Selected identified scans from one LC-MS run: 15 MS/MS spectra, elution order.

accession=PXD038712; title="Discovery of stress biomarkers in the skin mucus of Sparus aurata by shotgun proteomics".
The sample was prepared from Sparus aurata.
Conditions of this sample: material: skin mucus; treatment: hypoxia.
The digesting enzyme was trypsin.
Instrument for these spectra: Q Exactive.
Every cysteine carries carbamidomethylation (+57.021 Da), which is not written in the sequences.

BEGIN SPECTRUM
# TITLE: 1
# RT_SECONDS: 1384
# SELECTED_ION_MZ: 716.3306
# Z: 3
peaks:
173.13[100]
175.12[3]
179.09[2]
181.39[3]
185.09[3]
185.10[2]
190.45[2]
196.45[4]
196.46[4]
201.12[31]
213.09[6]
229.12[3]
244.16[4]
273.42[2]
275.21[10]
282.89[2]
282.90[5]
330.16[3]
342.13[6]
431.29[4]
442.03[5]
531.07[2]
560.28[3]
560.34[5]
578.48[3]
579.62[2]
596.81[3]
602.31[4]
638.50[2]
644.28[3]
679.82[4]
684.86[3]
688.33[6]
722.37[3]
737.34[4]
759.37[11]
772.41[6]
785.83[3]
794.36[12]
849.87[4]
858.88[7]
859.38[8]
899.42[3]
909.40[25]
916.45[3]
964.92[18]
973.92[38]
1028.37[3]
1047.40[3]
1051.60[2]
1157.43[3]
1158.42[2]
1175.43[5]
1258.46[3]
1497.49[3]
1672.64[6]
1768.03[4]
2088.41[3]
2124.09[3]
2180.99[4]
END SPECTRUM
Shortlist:
1) SLETENDEDRGEPDEGVKK [near certain]
Bond coverage: 10 of 18
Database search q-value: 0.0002
Explained peaks:
275.21 → y2
431.29 → y4
560.34 → y5
772.41 → y7
679.82 → y12 2+
737.34 → y13 2+
794.36 → y14 2+
858.88 → y15 2+
909.40 → y16 2+
973.92 → y17 2+
201.12 → b2
330.16 → b3
849.87 → y15-H2O 2+
964.92 → y17-H2O 2+
173.13 → a2
185.09 → internal-PD-CO
213.09 → internal-PD
342.13 → internal-EPD
859.38 → y15 2+ isotope

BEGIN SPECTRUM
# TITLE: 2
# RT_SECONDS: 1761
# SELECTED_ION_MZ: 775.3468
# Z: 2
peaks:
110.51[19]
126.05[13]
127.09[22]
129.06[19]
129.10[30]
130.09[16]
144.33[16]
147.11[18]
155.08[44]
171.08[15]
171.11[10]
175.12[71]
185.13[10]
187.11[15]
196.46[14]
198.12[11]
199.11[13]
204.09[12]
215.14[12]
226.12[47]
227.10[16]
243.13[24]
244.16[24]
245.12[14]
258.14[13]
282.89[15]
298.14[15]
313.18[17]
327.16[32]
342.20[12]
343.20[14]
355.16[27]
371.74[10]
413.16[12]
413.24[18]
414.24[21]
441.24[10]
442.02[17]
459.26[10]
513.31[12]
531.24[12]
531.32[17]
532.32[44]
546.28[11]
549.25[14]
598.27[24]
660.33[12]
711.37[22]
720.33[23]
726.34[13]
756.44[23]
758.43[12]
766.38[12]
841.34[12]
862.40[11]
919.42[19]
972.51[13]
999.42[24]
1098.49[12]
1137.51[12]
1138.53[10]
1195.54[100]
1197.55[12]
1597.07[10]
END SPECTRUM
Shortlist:
1) GPAEPVSACSSCVTK [very likely]
Bond coverage: 7 of 14
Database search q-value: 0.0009
Explained peaks:
147.11 → y1
841.34 → y7
999.42 → y9
1098.49 → y10
1195.54 → y11
598.27 → y11 2+
155.08 → b2
226.12 → b3
355.16 → b4
129.10 → y1-H2O
130.09 → y1-NH3
127.09 → a2
198.12 → a3
327.16 → a4
258.14 → internal-VSA
298.14 → internal-PAE

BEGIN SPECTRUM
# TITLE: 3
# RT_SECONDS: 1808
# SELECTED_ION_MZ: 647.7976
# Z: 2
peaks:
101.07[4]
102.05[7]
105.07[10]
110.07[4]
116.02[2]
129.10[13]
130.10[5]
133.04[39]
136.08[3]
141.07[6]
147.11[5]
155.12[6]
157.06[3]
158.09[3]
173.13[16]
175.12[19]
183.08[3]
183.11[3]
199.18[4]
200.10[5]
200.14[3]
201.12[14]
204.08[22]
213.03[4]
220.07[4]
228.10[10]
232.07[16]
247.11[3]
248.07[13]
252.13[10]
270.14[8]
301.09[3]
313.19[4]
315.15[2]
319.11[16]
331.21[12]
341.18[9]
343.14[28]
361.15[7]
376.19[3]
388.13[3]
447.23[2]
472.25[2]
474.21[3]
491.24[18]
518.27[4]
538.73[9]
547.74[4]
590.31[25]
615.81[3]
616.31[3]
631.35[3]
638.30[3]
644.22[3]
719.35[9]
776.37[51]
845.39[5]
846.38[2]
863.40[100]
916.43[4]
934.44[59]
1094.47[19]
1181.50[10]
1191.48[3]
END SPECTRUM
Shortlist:
1) LSCASGEVCGVR [near certain]
Bond coverage: 10 of 11
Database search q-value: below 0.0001
Explained peaks:
175.12 → y1
331.21 → y3
491.24 → y4
590.31 → y5
719.35 → y6
776.37 → y7
863.40 → y8
934.44 → y9
1094.47 → y10
547.74 → y10 2+
1181.50 → y11
201.12 → b2
361.15 → b3
158.09 → y1-NH3
474.21 → y4-NH3
845.39 → y8-H2O
916.43 → y9-H2O
538.73 → y10-H2O 2+
183.11 → b2-H2O
343.14 → b3-H2O
173.13 → a2
204.08 → internal-CA-CO
220.07 → internal-SC-CO
232.07 → internal-CA
248.07 → internal-SC
301.09 → internal-SCA-H2O
319.11 → internal-SCA
102.05 → E immonium
133.04 → C(cam) immonium

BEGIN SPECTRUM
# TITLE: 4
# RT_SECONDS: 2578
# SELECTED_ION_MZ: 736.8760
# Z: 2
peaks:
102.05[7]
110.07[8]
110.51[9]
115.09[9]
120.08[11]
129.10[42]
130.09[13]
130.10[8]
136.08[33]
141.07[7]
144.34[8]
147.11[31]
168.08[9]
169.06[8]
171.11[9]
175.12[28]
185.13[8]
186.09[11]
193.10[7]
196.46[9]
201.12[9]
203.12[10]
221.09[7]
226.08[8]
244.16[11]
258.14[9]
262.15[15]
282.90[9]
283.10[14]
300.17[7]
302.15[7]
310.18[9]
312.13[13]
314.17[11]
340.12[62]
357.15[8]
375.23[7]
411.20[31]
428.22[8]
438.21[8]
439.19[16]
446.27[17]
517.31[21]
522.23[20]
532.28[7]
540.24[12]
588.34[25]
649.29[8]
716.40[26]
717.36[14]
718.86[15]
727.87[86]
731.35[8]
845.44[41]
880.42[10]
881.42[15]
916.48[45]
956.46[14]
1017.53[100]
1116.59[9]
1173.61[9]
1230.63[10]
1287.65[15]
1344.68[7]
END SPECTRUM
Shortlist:
1) QGGGGVTAEQAAALSR [near certain]
Bond coverage: 15 of 15
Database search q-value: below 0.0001
Explained peaks:
175.12 → y1
262.15 → y2
375.23 → y3
446.27 → y4
517.31 → y5
588.34 → y6
716.40 → y7
845.44 → y8
916.48 → y9
1017.53 → y10
1116.59 → y11
1173.61 → y12
1230.63 → y13
1287.65 → y14
1344.68 → y15
186.09 → b2
357.15 → b5
168.08 → b2-H2O
169.06 → b2-NH3
226.08 → b3-NH3
283.10 → b4-NH3
340.12 → b5-NH3
438.21 → b6-H2O
439.19 → b6-NH3
540.24 → b7-NH3
727.87 → parent-H2O 2+
185.13 → internal-AL
201.12 → internal-VT
258.14 → internal-GVT
102.05 → E immonium

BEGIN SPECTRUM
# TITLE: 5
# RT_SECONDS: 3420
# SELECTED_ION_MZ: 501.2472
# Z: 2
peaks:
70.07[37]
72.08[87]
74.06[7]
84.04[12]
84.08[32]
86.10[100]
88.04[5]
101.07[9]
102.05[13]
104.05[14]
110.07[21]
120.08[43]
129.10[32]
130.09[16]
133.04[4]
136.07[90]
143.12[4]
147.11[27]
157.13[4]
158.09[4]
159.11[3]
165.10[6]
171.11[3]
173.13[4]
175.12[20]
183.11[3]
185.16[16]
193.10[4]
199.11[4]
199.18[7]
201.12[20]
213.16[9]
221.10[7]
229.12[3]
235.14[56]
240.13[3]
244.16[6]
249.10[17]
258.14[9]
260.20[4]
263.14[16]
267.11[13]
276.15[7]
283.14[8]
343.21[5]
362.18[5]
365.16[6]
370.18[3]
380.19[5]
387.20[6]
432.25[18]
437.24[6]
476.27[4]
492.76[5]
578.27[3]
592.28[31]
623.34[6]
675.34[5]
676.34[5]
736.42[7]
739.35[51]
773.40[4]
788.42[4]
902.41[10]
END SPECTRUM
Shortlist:
1) VYFCGSIR [near certain]
Bond coverage: 5 of 7
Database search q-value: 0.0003
Explained peaks:
175.12 → y1
432.25 → y4
592.28 → y5
739.35 → y6
370.18 → y6 2+
902.41 → y7
263.14 → b2
158.09 → y1-NH3
235.14 → a2
173.13 → internal-SI-CO
183.11 → internal-SI-H2O
201.12 → internal-SI
240.13 → internal-GSI-H2O
258.14 → internal-GSI
72.08 → V immonium
86.10 → L/I immonium
120.08 → F immonium
133.04 → C(cam) immonium
136.07 → Y immonium
Apparently also in the isolation window: EHLFSLEK [z=2] - y1 147.11, b2 267.11, y2 276.15, b3 380.19, y4 476.27, y5 623.34, y6 736.42

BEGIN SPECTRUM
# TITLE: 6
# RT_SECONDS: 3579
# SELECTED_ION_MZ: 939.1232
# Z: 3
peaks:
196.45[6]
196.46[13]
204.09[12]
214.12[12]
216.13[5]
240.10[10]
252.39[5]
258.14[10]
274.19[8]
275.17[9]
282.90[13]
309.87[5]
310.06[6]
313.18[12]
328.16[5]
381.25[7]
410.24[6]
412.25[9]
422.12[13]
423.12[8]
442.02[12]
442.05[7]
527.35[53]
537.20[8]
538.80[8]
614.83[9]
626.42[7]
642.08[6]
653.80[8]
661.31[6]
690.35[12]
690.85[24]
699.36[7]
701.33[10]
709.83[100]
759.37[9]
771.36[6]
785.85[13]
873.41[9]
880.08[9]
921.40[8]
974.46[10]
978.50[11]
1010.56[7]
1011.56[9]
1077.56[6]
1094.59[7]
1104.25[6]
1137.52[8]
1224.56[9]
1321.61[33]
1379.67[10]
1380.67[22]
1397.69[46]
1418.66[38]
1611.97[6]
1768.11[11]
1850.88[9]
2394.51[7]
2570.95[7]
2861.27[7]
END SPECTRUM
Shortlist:
1) QQAETRPLAVTSDPPSYTNGGGGQEVR [very likely]
Bond coverage: 10 of 26
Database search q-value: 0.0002
Explained peaks:
274.19 → y2
759.37 → y8
873.41 → y9
974.46 → y10
1137.52 → y11
1224.56 → y12
1321.61 → y13
661.31 → y13 2+
1418.66 → y14
709.83 → y14 2+
328.16 → b3
1094.59 → b10
1397.69 → b13
699.36 → b13 2+
701.33 → y14-NH3 2+
240.10 → b2-NH3
978.50 → b9-NH3
1077.56 → b10-NH3
538.80 → b10-H2O 2+
1380.67 → b13-NH3
690.35 → b13-H2O 2+
381.25 → internal-PLAV

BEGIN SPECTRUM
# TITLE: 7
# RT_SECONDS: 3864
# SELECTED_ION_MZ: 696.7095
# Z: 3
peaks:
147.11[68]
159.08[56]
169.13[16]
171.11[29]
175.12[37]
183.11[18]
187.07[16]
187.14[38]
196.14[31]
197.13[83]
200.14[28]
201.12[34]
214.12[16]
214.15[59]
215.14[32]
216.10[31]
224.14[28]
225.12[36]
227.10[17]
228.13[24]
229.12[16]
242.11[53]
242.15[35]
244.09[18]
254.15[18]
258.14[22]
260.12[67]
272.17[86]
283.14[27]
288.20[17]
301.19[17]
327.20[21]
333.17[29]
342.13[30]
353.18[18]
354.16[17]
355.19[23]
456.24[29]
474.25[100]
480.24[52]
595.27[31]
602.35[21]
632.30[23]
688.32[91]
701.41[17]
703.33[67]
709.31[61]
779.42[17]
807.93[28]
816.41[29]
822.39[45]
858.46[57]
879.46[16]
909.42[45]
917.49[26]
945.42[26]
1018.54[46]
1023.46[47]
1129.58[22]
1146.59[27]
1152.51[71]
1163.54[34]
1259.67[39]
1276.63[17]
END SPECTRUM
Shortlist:
1) TGTLTGGIQLQTSEVKPTEK [near certain]
Bond coverage: 13 of 19
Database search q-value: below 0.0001
Explained peaks:
147.11 → y1
602.35 → y5
701.41 → y6
917.49 → y8
1018.54 → y9
1146.59 → y10
1259.67 → y11
779.42 → y14 2+
858.46 → y16 2+
159.08 → b2
260.12 → b3
474.25 → b5
807.93 → b16 2+
258.14 → y2-H2O
229.12 → y4-NH3 2+
242.11 → b3-H2O
355.19 → b4-H2O
456.24 → b5-H2O
216.10 → internal-TGG
228.13 → internal-GGI
327.20 → internal-KPT

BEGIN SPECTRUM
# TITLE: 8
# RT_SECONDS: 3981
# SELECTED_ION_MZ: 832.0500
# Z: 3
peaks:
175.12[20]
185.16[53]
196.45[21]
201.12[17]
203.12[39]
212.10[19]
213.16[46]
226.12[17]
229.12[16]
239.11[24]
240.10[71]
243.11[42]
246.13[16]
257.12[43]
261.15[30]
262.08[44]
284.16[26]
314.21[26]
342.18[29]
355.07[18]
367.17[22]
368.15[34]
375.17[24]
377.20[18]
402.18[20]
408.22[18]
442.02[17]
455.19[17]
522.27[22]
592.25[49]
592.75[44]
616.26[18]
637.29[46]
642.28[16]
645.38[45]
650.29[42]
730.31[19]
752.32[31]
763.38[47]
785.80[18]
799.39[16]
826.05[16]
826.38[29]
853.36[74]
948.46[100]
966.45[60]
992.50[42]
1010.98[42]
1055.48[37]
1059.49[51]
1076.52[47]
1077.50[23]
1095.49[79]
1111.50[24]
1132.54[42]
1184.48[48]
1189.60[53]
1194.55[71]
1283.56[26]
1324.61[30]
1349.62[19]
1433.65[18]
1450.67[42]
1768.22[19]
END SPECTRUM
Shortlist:
1) QQQSGGGGGSKNDVVELTDDNFNK [very likely]
Bond coverage: 11 of 23
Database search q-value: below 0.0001
Explained peaks:
261.15 → y2
408.22 → y3
522.27 → y4
637.29 → y5
752.32 → y6
853.36 → y7
966.45 → y8
1095.49 → y9
1194.55 → y10
1055.48 → y21 2+
257.12 → b2
239.11 → b2-H2O
240.10 → b2-NH3
367.17 → b3-H2O
368.15 → b3-NH3
455.19 → b4-NH3
1184.48 → b13-NH3
592.25 → b13-H2O 2+
592.75 → b13-NH3 2+
1283.56 → b14-NH3
642.28 → b14-NH3 2+
826.05 → parent-H2O 3+
826.38 → parent-NH3 3+
201.12 → internal-VE-CO
229.12 → internal-VE

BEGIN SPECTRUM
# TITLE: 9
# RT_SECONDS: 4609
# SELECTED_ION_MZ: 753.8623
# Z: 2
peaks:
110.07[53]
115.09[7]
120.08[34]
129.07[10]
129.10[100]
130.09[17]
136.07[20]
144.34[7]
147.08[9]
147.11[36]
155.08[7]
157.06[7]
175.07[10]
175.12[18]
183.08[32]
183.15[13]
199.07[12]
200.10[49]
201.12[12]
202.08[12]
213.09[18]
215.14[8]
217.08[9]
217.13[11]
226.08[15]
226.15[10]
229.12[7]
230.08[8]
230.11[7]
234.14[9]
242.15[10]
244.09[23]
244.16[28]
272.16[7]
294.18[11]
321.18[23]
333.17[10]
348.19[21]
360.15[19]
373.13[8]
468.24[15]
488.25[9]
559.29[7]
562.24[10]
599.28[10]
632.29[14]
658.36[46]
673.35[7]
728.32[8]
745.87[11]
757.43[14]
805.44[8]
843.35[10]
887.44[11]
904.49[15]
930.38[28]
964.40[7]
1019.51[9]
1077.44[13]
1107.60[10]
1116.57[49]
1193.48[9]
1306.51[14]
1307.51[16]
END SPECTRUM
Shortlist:
1) SSSEPDFVGLANQR [near certain]
Bond coverage: 8 of 13
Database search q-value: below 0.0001
Explained peaks:
175.12 → y1
488.25 → y4
658.36 → y6
757.43 → y7
904.49 → y8
1019.51 → y9
1116.57 → y10
175.07 → b2
157.06 → b2-H2O
244.09 → b3-H2O
373.13 → b4-H2O
147.08 → a2
242.15 → internal-GLA
360.15 → internal-PDF
120.08 → F immonium

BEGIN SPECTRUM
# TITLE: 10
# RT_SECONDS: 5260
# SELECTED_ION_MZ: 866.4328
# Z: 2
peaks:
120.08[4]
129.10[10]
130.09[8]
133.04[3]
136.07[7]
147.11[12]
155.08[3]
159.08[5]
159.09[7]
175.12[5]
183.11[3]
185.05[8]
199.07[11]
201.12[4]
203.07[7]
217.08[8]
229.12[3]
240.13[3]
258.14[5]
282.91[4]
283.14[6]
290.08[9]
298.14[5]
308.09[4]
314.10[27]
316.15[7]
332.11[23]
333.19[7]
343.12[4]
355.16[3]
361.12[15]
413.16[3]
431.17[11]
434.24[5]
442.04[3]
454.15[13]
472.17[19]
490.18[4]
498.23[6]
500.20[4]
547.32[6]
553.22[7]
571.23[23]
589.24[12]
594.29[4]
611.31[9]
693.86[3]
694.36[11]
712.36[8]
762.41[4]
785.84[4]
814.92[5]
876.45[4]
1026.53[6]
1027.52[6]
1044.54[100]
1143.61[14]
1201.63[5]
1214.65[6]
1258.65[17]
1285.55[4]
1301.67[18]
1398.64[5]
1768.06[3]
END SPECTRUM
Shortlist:
1) DSEVSAVPANSQLTWK [near certain]
Bond coverage: 12 of 15
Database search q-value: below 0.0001
Explained peaks:
147.11 → y1
333.19 → y2
434.24 → y3
547.32 → y4
762.41 → y6
876.45 → y7
1044.54 → y9
1143.61 → y10
1214.65 → y11
1301.67 → y12
203.07 → b2
332.11 → b3
431.17 → b4
589.24 → b6
129.10 → y1-H2O
130.09 → y1-NH3
1026.53 → y9-H2O
1027.52 → y9-NH3
185.05 → b2-H2O
314.10 → b3-H2O
413.16 → b4-H2O
500.20 → b5-H2O
571.23 → b6-H2O
159.08 → internal-SA
199.07 → internal-SE-H2O
201.12 → internal-EV-CO
217.08 → internal-SE
229.12 → internal-EV
240.13 → internal-VSA-H2O
258.14 → internal-VSA
283.14 → internal-PAN
298.14 → internal-SEV-H2O
316.15 → internal-SEV
498.23 → internal-PANSQ
611.31 → internal-PANSQL
159.09 → W immonium

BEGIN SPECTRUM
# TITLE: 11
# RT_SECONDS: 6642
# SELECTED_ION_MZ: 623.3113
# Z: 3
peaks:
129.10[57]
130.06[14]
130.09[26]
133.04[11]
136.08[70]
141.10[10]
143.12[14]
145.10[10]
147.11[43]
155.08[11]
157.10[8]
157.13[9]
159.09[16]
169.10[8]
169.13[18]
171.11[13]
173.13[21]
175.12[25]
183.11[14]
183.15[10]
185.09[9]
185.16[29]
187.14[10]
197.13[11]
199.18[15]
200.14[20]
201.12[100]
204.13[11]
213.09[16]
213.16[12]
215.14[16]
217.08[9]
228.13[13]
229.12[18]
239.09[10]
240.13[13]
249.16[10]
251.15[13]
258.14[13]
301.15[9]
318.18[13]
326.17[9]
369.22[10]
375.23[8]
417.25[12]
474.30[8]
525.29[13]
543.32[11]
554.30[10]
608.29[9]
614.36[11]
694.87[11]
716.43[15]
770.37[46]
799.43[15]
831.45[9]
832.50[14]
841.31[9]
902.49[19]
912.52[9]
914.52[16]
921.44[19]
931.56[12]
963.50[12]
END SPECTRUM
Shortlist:
1) IPEHMWCPTSLVVNGK [very likely]
Bond coverage: 7 of 15
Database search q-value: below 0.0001
Explained peaks:
147.11 → y1
204.13 → y2
318.18 → y3
417.25 → y4
716.43 → y7
914.52 → y9
608.29 → b5
129.10 → y1-H2O
130.09 → y1-NH3
301.15 → y3-NH3
183.15 → a2
133.04 → C(cam) immonium
159.09 → W immonium

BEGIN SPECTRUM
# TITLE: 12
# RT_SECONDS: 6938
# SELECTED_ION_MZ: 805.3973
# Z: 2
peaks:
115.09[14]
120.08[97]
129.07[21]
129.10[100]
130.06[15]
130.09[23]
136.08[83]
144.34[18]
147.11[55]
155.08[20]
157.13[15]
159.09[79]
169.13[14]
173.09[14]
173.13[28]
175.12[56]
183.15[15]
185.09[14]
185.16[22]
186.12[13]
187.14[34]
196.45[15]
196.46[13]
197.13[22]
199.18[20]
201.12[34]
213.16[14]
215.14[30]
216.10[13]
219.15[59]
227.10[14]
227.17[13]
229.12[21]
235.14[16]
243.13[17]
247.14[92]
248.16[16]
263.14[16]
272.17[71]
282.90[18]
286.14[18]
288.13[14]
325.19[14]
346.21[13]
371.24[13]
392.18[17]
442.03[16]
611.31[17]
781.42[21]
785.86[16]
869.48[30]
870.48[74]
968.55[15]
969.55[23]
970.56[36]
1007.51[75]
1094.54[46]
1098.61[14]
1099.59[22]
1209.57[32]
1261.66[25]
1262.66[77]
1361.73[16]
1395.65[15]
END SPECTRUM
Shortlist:
1) ITWDSPEGIVSSYR [near certain]
Bond coverage: 7 of 13
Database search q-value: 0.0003
Explained peaks:
175.12 → y1
611.31 → y5
781.42 → y7
1007.51 → y9
1094.54 → y10
1209.57 → y11
1395.65 → y12
215.14 → b2
197.13 → b2-H2O
187.14 → a2
136.08 → Y immonium
159.09 → W immonium

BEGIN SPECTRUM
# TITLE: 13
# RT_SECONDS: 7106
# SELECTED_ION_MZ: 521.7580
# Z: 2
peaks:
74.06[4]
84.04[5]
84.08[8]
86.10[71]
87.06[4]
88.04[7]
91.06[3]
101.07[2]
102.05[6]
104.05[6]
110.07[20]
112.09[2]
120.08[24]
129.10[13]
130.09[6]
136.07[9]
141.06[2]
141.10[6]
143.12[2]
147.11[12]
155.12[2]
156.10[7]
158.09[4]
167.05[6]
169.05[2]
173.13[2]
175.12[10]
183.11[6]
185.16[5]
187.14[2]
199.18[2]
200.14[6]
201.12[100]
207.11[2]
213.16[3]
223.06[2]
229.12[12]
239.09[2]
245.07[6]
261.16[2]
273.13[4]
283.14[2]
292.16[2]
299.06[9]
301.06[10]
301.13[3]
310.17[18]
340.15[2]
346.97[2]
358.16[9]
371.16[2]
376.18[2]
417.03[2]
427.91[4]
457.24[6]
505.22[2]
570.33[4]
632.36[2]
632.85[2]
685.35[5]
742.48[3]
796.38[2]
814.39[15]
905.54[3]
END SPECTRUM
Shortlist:
1) DIEDLFYK [near certain]
Bond coverage: 6 of 7
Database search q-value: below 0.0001
Explained peaks:
147.11 → y1
310.17 → y2
457.24 → y3
570.33 → y4
685.35 → y5
814.39 → y6
229.12 → b2
358.16 → b3
129.10 → y1-H2O
130.09 → y1-NH3
292.16 → y2-H2O
796.38 → y6-H2O
340.15 → b3-H2O
88.04 → a1
201.12 → a2
245.07 → internal-ED
261.16 → internal-LF
376.18 → internal-DLF
505.22 → internal-EDLF
84.04 → E-H2O immonium
84.08 → K-NH3 immonium
86.10 → L/I immonium
102.05 → E immonium
120.08 → F immonium
136.07 → Y immonium

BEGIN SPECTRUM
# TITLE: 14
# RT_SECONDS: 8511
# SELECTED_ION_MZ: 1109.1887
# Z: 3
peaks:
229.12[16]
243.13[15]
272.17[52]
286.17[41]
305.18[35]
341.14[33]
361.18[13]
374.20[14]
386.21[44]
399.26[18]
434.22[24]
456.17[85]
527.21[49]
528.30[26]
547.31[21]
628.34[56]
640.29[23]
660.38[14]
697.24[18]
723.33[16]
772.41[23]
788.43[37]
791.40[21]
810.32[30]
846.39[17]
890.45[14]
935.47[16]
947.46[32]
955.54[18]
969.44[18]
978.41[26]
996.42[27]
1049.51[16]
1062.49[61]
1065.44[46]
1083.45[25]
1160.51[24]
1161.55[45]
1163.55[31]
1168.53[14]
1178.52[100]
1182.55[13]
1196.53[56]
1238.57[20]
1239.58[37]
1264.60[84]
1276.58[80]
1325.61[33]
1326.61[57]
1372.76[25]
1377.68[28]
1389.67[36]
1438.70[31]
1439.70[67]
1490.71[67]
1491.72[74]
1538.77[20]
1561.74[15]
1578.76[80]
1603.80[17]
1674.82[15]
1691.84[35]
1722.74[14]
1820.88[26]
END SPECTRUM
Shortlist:
1) EAEDDHLSVSIPNEDAITLDVDGDDLLETGK [near certain]
Bond coverage: 18 of 30
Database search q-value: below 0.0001
Explained peaks:
305.18 → y3
434.22 → y4
547.31 → y5
660.38 → y6
890.45 → y8
947.46 → y9
1062.49 → y10
1161.55 → y11
1276.58 → y12
1389.67 → y13
1490.71 → y14
1603.80 → y15
1674.82 → y16
697.24 → b6
810.32 → b7
996.42 → b9
1083.45 → b10
1196.53 → b11
1722.74 → b16
978.41 → b9-H2O
1065.44 → b10-H2O
1178.52 → b11-H2O
1168.53 → a11
341.14 → internal-PNE
456.17 → internal-PNED
527.21 → internal-PNEDA
640.29 → internal-PNEDAI
Apparently also in the isolation window: SVVIEISNITNNYCLLNPR [z=2] - y2 272.17, b3 286.17, y3 386.21, b4 399.26, b5 528.30, y6 772.41, y7 935.47, b9 955.54, y8 1049.51, y9 1163.55, y10 1264.60, y11 1377.68, y12 1491.72, y13 1578.76, y14 1691.84, y15 1820.88

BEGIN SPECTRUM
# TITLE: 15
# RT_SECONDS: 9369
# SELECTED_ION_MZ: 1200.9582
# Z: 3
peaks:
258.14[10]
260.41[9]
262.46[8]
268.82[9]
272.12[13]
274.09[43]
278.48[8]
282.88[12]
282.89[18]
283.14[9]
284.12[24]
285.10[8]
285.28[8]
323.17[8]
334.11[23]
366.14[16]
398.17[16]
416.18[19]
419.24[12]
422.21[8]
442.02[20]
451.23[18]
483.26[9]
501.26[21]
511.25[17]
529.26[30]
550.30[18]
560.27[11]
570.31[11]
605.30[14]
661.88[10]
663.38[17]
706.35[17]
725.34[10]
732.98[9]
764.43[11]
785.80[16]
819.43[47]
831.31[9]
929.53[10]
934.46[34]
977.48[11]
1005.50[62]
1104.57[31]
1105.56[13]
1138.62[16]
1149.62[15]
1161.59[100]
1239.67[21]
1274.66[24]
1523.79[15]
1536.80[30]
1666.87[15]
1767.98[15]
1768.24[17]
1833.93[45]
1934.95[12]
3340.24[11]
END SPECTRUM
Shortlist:
1) GSAEALPPGAQVLTFQVTPADYLLGVADLTGELMR [very likely]
Bond coverage: 13 of 34
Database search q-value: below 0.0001
Explained peaks:
419.24 → y3
605.30 → y5
706.35 → y6
819.43 → y7
934.46 → y8
1005.50 → y9
1104.57 → y10
1161.59 → y11
1274.66 → y12
1833.93 → y17
1536.80 → y29 2+
416.18 → b5
529.26 → b6
1666.87 → b17
398.17 → b5-H2O
511.25 → b6-H2O
501.26 → a6
272.12 → internal-AEA
284.12 → internal-PAD
323.17 → internal-PPGA
451.23 → internal-PPGAQ
550.30 → internal-PPGAQV
560.27 → internal-PADYL